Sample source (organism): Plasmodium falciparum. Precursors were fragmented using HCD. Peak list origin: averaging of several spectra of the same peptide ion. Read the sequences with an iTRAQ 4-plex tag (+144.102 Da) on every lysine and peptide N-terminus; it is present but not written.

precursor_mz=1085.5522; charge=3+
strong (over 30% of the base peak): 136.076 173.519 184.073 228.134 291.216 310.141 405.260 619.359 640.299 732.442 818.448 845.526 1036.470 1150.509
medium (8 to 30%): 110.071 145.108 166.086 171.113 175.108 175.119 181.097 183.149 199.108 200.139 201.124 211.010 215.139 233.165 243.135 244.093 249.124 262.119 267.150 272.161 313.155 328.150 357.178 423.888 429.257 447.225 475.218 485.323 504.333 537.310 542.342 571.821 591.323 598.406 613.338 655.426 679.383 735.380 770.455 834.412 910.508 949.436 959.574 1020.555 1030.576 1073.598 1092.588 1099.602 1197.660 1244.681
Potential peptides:
1. FLVDILNNSTLNFLENLNSDNEGENK	confident, 99%
Calculated monoisotopic mass: 3253.6346 Da
Bonds covered: 12 of 25
Order not fixed by the main ion series: F1-L2, N8-L17, N21-E22, G23-N25
Fragment assignments: 145.11 cleaved tag; 291.22 y1; 357.18 int LEN; 405.26 b2; 475.22 y7^2+; 504.33 b3; 591.32 y4; 619.36 b4; 732.44 b5; 834.41 y6; 845.53 b6; 949.44 y7; 959.57 b7; 1036.47 y8; 1150.51 y9; 1244.68 b10-NH3